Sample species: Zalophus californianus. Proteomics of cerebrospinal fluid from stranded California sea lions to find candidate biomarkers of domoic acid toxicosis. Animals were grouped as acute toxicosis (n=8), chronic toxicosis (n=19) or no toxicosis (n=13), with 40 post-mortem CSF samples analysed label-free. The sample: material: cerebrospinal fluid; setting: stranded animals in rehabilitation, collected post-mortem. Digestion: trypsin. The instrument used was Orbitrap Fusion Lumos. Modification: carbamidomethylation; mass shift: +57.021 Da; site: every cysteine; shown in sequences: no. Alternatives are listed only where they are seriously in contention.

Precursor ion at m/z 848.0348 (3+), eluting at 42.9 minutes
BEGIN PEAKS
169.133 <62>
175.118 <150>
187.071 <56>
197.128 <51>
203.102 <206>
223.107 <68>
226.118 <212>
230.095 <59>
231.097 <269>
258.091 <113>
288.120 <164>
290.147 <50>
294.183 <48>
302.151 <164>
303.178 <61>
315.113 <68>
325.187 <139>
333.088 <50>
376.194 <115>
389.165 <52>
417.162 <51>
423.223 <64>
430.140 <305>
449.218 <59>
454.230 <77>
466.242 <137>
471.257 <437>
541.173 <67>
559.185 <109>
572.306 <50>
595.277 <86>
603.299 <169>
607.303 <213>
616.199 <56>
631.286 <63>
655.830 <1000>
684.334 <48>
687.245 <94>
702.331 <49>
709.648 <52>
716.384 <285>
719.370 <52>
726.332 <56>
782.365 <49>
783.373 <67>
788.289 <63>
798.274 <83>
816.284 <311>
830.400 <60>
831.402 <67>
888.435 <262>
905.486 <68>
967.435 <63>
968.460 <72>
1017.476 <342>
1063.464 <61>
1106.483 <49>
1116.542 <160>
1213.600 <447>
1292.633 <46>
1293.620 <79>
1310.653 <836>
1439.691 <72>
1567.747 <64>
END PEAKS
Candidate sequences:
1) TEGEPCGDEGAEPPVEGDIHYQR (almost certain)
Modifications: only the fixed ones
Monoisotopic mass: 2541.0714 Da
Precursor mass error: +4.4 ppm
Intensity explained: 72%
Bond coverage: 16 of 22
From protein: Vesicular inhibitory amino acid transporter (SLC32A1, A0A6J2F787)
Organism: Zalophus californianus
Observed mass: 2541.083 Da
Stretches of unproven order: T1-E2, P5-E9, G10-A11
Peaks accounted for: int. PV-CO (169.133), y1 (175.118), int. EG (187.071), int. PV (197.128), a2 (203.102), int. PC-CO (230.095), b2 (231.097), int. PC (258.091), b3 (288.120), int. PPV (294.183), y4^2+ (302.151), y2 (303.178), int. PCG (315.113), int. CGD (333.088), a4 (389.165), b4 (417.162), int. EPPV (423.223), int. PCGD (430.140), y3-NH3 (449.218), y3 (466.242), int. PCGDE (559.185), int. PPVEGD (595.277), y4 (603.299), y10^2+ (607.303), int. PCGDEG (616.199), y11^2+ (655.830), y5 (716.384), y6 (831.402), y7 (888.435), y8 (1017.476), y19^2+ (1063.464), y9 (1116.542), y10 (1213.600), y11-H2O (1292.633), y11-NH3 (1293.620), y11 (1310.653), y12 (1439.691), y14 (1567.747)